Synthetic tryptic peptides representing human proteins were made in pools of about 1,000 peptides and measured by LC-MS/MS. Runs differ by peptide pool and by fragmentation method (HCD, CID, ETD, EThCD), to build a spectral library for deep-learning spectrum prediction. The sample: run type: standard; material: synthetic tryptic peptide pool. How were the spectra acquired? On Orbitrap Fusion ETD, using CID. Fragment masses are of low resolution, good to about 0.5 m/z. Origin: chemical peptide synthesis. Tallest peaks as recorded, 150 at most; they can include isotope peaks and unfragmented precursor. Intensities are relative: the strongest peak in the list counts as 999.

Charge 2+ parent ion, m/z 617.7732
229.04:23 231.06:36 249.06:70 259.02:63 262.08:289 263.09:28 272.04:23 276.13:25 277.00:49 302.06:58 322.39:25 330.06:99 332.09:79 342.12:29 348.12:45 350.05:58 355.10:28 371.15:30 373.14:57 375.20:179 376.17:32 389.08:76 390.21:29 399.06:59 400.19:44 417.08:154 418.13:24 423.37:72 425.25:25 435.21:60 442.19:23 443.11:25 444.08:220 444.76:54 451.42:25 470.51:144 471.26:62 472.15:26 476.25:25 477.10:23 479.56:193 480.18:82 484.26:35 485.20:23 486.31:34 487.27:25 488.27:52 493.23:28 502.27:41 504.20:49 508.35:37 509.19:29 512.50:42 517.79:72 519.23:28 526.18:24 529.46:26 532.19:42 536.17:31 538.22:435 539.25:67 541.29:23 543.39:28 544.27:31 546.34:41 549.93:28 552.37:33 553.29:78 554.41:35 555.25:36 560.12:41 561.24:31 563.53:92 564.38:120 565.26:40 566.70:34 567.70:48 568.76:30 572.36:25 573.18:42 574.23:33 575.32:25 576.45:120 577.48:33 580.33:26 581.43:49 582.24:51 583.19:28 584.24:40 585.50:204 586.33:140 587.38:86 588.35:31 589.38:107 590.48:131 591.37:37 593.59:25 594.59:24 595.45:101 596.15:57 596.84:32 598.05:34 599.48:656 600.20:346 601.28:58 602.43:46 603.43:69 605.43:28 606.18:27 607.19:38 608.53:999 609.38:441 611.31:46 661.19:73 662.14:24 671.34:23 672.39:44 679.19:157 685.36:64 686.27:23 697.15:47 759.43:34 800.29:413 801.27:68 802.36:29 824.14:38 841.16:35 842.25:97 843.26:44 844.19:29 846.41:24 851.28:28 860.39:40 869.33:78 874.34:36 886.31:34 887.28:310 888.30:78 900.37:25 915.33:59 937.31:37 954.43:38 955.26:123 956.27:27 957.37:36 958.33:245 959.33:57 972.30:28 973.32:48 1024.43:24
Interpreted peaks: a2 (249.06), b2-H2O (259.02), y2 (262.08), b3-H2O (330.06), b3 (348.12), y3 (375.20), y3+i (376.17), b4-H2O (417.08), b4-H2O+i (418.13), y7²⁺ (444.08), y8²⁺ (479.56), y4 (538.22), y4+i (539.25), p-H2O²⁺ (608.53), b6-H2O (679.19), b6 (697.15), y6 (800.29), y6+i (801.27), b7-H2O (842.25), y7-H2O (869.33), y7 (887.28), y7+i (888.30), b8-H2O (955.26), y8 (958.33), y8+i (959.33), b8 (973.32)
Hits:
1) EFASN(deam)M(ox)YLSR (0.99)
Mass error: -1.4 ppm
Share of listed intensity explained: 40%
Bonds covered: 6 of 9
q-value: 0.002
Observed mass: 1233.532 Da